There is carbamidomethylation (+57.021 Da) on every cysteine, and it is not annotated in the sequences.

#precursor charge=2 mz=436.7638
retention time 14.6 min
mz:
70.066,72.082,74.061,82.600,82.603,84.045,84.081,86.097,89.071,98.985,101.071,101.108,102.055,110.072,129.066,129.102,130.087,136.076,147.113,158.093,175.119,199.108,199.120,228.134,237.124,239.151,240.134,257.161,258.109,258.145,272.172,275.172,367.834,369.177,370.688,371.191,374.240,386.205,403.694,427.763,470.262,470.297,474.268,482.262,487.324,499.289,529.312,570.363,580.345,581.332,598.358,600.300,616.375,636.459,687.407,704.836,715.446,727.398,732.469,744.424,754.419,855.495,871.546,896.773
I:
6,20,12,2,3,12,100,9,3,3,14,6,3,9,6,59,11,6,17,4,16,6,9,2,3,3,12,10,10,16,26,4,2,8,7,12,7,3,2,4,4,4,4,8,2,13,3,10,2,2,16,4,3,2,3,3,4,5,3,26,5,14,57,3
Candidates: {"KGAEIVQK": "very high, 99%"}
Formula: C38H69N11O12; Calculated monoisotopic mass: 871.5127 Da; Precursor error: +0.4 ppm
Peak annotations: 72.082 = imm. V; 84.045 = imm. E-18; 84.081 = imm. K-17; 86.097 = imm. L/I; 101.071 = imm. Q; 101.108 = a(1); 102.055 = imm. E; 129.102 = y(1)-18; 130.087 = y(1)-17; 147.113 = y(1); 239.151 = b(3)-18; 240.134 = b(3)-17; 257.161 = b(3); 258.109 = GAE internal; 258.145 = y(2)-17; 275.172 = y(2); 369.177 = b(4)-17; 371.191 = GAEI internal; 374.240 = y(3); 386.205 = b(4); 427.763 = p-18^2+; 470.262 = EIVQ internal; 470.297 = y(4)-17; 482.262 = b(5)-17; 487.324 = y(4); 499.289 = b(5); 570.363 = a(6); 580.345 = b(6)-18; 581.332 = b(6)-17; 598.358 = b(6); 616.375 = y(5); 687.407 = y(6); 727.398 = y(7)-17; 744.424 = y(7)

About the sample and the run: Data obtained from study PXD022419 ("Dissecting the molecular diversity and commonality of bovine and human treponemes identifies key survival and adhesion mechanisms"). Sample details: organism: Treponema phagedenis; material: cell pellet. For digestion, trypsin was used. The mass spectrometer used for acquisition was Q Exactive.